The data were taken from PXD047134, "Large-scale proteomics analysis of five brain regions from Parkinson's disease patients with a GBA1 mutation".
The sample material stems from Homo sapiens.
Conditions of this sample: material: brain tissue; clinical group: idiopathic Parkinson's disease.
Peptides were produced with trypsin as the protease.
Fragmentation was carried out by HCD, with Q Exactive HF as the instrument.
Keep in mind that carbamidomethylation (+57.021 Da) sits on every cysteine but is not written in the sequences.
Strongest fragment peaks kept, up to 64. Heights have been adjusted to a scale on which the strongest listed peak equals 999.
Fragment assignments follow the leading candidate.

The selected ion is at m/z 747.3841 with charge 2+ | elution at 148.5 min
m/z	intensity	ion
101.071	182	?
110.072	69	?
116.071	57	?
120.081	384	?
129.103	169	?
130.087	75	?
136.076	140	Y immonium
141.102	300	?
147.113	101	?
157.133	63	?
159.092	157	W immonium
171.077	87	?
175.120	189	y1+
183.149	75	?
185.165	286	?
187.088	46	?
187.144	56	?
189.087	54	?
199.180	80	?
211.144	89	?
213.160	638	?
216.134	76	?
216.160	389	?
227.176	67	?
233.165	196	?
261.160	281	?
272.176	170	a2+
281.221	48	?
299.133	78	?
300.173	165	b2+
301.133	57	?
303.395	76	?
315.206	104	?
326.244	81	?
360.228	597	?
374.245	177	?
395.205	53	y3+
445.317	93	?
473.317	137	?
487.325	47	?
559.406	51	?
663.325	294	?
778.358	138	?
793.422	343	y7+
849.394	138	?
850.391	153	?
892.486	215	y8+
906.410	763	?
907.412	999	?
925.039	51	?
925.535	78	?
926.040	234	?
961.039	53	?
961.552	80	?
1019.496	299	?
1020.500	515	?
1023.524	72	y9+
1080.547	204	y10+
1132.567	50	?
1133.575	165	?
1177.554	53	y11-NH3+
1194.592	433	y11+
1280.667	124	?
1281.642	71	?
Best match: IWNGMVGELVYGR, probability 99%
Modifications: none
Elemental formula: C68H104N18O18S
Bonds covered: 7 of 12
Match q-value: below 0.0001
Protein match: Glutamate receptor 3 (GRIA3, P42263)
Protein's organism: Homo sapiens
Likely also present: VLFLLGADGGCITR/2 at m/z 746.41, with 213.160 b2+, 360.228 b3+, 663.325 y6+, 849.394 y8+, 906.410 y9+, 1019.496 y10+